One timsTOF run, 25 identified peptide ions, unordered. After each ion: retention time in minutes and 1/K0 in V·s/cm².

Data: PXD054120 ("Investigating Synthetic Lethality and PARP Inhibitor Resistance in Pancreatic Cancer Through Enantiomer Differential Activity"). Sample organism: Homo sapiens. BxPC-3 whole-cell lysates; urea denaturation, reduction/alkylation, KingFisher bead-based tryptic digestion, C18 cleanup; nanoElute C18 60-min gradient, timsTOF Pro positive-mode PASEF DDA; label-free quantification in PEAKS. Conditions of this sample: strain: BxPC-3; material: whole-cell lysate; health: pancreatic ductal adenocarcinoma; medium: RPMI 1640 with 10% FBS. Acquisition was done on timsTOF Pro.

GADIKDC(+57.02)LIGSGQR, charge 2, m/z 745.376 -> 1/K0 1.022, RT 25.1 min
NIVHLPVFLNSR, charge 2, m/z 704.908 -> 1/K0 1.042, RT 41.7 min
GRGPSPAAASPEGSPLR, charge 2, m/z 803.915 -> 1/K0 1.048, RT 19.1 min
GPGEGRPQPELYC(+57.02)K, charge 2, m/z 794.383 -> 1/K0 1.017, RT 18.8 min
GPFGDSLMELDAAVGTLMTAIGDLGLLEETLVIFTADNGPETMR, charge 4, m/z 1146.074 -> 1/K0 1.306, RT 59.0 min
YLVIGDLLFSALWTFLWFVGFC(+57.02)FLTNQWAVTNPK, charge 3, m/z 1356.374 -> 1/K0 1.387, RT 59.1 min
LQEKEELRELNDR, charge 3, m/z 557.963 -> 1/K0 0.834, RT 19.5 min
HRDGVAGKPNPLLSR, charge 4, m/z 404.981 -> 1/K0 0.807, RT 15.5 min
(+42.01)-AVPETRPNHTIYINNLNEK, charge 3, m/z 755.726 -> 1/K0 0.914, RT 29.9 min
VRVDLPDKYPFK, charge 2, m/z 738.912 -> 1/K0 1.042, RT 30.6 min
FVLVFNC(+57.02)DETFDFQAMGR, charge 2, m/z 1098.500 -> 1/K0 1.212, RT 58.8 min
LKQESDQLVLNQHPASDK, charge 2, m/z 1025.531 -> 1/K0 1.185, RT 19.7 min
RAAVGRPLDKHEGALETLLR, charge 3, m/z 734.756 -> 1/K0 0.911, RT 26.4 min
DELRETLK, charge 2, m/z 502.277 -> 1/K0 0.849, RT 18.2 min
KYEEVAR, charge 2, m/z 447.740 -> 1/K0 0.805, RT 10.4 min
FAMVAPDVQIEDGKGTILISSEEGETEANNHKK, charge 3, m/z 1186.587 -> 1/K0 1.285, RT 38.1 min
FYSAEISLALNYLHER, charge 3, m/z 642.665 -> 1/K0 0.968, RT 48.4 min
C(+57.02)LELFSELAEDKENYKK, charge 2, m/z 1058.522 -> 1/K0 1.236, RT 35.9 min
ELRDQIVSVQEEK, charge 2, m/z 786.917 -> 1/K0 1.050, RT 24.6 min
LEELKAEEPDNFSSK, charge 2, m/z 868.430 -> 1/K0 1.083, RT 25.7 min
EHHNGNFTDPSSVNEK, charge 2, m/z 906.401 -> 1/K0 1.068, RT 14.9 min
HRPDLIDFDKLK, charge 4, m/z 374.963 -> 1/K0 0.744, RT 28.2 min
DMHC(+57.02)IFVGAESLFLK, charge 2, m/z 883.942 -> 1/K0 1.116, RT 53.1 min
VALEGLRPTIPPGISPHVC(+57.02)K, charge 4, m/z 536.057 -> 1/K0 0.897, RT 35.4 min
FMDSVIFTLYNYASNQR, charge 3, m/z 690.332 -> 1/K0 0.961, RT 57.3 min